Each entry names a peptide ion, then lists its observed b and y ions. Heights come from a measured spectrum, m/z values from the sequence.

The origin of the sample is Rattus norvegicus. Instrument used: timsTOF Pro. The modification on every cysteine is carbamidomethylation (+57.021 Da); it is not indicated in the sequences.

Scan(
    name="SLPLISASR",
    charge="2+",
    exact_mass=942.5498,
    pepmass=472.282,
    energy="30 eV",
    peaks=[(298.1761,0.317,"b3"),(333.1881,0.644,"y3"),(420.2201,1.000,"y4"),(533.3042,0.852,"y5"),(646.3882,0.772,"y6"),(743.4410,0.465,"y7")]
)

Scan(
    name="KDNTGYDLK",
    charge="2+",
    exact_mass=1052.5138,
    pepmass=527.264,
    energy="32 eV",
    peaks=[(260.1969,0.715,"y2"),(358.1721,0.276,"b3"),(375.2238,0.732,"y3"),(459.2198,0.561,"b4"),(595.3086,0.179,"y5"),(679.3046,0.219,"b6"),(696.3563,0.480,"y6"),(794.3315,1.000,"b7"),(810.3992,0.667,"y7"),(907.4156,0.439,"b8"),(925.4261,0.463,"y8")]
)

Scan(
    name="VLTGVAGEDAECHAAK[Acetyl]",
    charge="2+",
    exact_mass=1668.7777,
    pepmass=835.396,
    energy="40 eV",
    peaks=[(314.2074,0.717,"b3"),(331.1976,0.623,"y3"),(371.2289,0.745,"b4"),(468.2565,0.812,"y4"),(470.2973,0.585,"b5"),(541.3344,0.538,"b6"),(598.3559,0.292,"b7"),(628.2872,0.604,"y5"),(727.3985,0.462,"b8"),(757.3298,0.528,"y6"),(828.3669,0.330,"y7"),(842.4254,0.604,"b9"),(913.4625,0.500,"b10"),(943.3938,1.000,"y8"),(1072.4364,0.104,"y9"),(1129.4579,0.547,"y10"),(1200.4950,0.755,"y11"),(1202.5358,0.509,"b12"),(1299.5634,0.557,"y12"),(1356.5848,0.425,"y13"),(1457.6326,0.500,"y14")]
)

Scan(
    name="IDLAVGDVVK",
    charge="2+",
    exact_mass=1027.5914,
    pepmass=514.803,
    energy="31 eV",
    peaks=[(342.2024,0.332,"b3"),(345.2496,0.323,"y3"),(413.2395,0.226,"b4"),(517.2980,0.253,"y5"),(616.3665,0.645,"y6"),(684.3563,0.272,"b7"),(687.4036,1.000,"y7"),(800.4876,0.327,"y8"),(915.5146,0.585,"y9")]
)

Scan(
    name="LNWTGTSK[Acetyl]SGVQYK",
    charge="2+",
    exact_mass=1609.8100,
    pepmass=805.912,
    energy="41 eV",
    peaks=[(228.1343,0.170,"b2"),(310.1761,0.606,"y2"),(414.2136,0.570,"b3"),(438.2347,0.394,"y3"),(515.2612,1.000,"b4"),(537.3031,0.794,"y4"),(572.2827,0.406,"b5"),(594.3246,0.400,"y5"),(673.3304,0.249,"b6"),(681.3566,0.594,"y6"),(851.4622,0.545,"y7"),(930.4680,0.291,"b8"),(938.4942,0.418,"y8"),(1017.5000,0.194,"b9"),(1039.5419,0.315,"y9"),(1074.5215,0.115,"b10"),(1096.5634,0.533,"y10"),(1197.6110,0.497,"y11"),(1301.6484,0.224,"b12"),(1383.6903,0.055,"y12")]
)

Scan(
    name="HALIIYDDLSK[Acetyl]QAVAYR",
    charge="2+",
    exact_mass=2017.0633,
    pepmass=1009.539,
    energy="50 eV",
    peaks=[(209.1033,0.366,"b2"),(322.1874,0.797,"b3"),(409.2194,0.608,"y3"),(435.2714,0.621,"b4"),(508.2878,0.529,"y4"),(548.3555,1.000,"b5"),(579.3250,0.412,"y5"),(707.3835,0.418,"y6"),(711.4188,0.477,"b6"),(826.4457,0.268,"b7"),(877.4890,0.569,"y7"),(941.4727,0.255,"b8"),(964.5211,0.359,"y8"),(1054.5568,0.268,"b9"),(1077.6051,0.307,"y9"),(1192.6321,0.274,"y10"),(1307.6591,0.294,"y11"),(1311.6943,0.268,"b11"),(1470.7223,0.301,"y12"),(1583.8064,0.248,"y13")]
)

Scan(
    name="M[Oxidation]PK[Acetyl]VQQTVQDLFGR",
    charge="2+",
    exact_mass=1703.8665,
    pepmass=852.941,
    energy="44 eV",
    peaks=[(379.2088,0.574,"y3"),(415.2010,0.748,"b3"),(492.2929,0.669,"y4"),(514.2694,0.365,"b4"),(607.3198,0.583,"y5"),(642.3279,0.478,"b5"),(735.3784,0.469,"y6"),(770.3865,0.478,"b6"),(834.4468,0.304,"y7"),(871.4342,1.000,"b7"),(935.4945,0.974,"y8"),(970.5026,0.252,"b8"),(1063.5531,0.565,"y9"),(1098.5612,0.226,"b9"),(1191.6117,0.452,"y10"),(1290.6801,0.356,"y11"),(1326.6722,0.096,"b11"),(1460.7856,0.443,"y12")]
)

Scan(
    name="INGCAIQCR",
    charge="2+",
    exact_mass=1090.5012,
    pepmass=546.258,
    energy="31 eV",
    peaks=[(285.1557,0.292,"b3"),(335.1496,0.753,"y2"),(445.1864,0.396,"b4"),(463.2082,1.000,"y3"),(516.2235,0.442,"b5"),(576.2922,0.448,"y4"),(647.3293,0.929,"y5"),(807.3600,0.325,"y6"),(864.3815,0.552,"y7"),(978.4244,0.708,"y8")]
)

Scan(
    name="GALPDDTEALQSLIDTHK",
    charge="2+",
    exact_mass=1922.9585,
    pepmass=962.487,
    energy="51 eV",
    peaks=[(385.2194,0.368,"y3"),(454.2296,0.288,"b5"),(500.2463,1.000,"y4"),(569.2566,0.086,"b6"),(613.3304,0.368,"y5"),(670.3043,0.356,"b7"),(726.4145,0.147,"y6"),(799.3469,0.583,"b8"),(813.4465,0.534,"y7"),(870.3840,0.350,"b9"),(941.5051,0.270,"y8"),(983.4680,0.356,"b10"),(1054.5891,0.558,"y9"),(1125.6262,0.221,"y10"),(1254.6688,0.276,"y11"),(1355.7166,0.135,"y12")]
)

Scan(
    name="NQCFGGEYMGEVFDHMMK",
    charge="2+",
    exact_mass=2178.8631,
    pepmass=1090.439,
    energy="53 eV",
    peaks=[(546.2527,1.000,"y4"),(550.2078,0.972,"b4"),(661.2796,0.944,"y5"),(793.2933,0.408,"b7"),(808.3480,0.493,"y6"),(956.3567,0.338,"b8"),(1087.3972,0.732,"b9"),(1093.4805,0.310,"y9")]
)

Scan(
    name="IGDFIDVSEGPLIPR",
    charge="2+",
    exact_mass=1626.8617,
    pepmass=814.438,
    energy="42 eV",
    peaks=[(272.1717,0.750,"y2"),(286.1397,0.865,"b3"),(433.2082,0.635,"b4"),(546.2922,0.356,"b5"),(595.3926,0.461,"y5"),(652.4141,0.558,"y6"),(661.3192,0.365,"b6"),(760.3876,0.510,"b7"),(781.4567,0.779,"y7"),(868.4887,0.625,"y8"),(967.5571,0.471,"y9"),(1082.5841,1.000,"y10"),(1195.6681,0.087,"y11"),(1243.6205,0.231,"b12")]
)

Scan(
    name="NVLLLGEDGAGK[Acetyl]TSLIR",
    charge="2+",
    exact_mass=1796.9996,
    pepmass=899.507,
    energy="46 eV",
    peaks=[(214.1186,0.787,"b2"),(327.2027,0.759,"b3"),(440.2867,0.704,"b4"),(488.3191,0.629,"y4"),(553.3708,0.731,"b5"),(589.3668,0.657,"y5"),(610.3923,0.907,"b6"),(739.4349,0.463,"b7"),(759.4723,0.315,"y6"),(816.4938,1.000,"y7"),(854.4618,0.435,"b8"),(887.5309,0.333,"y8"),(911.4833,0.324,"b9"),(944.5524,0.380,"y9"),(1059.5793,0.222,"y10"),(1188.6219,0.306,"y11"),(1245.6433,0.676,"y12"),(1358.7274,0.093,"y13"),(1471.8115,0.657,"y14")]
)

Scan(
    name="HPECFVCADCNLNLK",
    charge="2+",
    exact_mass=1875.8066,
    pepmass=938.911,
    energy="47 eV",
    peaks=[(235.1190,0.609,"b2"),(374.2398,1.000,"y3"),(487.3239,0.752,"y4"),(524.1922,0.390,"b4"),(671.2606,0.343,"b5"),(761.3975,0.791,"y6"),(770.3290,0.552,"b6"),(930.3597,0.705,"b7"),(947.4615,0.333,"y8"),(1107.4922,0.829,"y9"),(1116.4237,0.305,"b9"),(1276.4543,0.771,"b10"),(1390.4973,0.105,"b11"),(1642.7023,0.190,"y13")]
)

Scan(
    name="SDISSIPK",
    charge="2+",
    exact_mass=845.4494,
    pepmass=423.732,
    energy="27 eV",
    peaks=[(244.1656,0.182,"y2"),(357.2496,0.361,"y3"),(444.2816,0.695,"y4"),(531.3137,1.000,"y5"),(644.3978,0.169,"y6"),(759.4247,0.248,"y7")]
)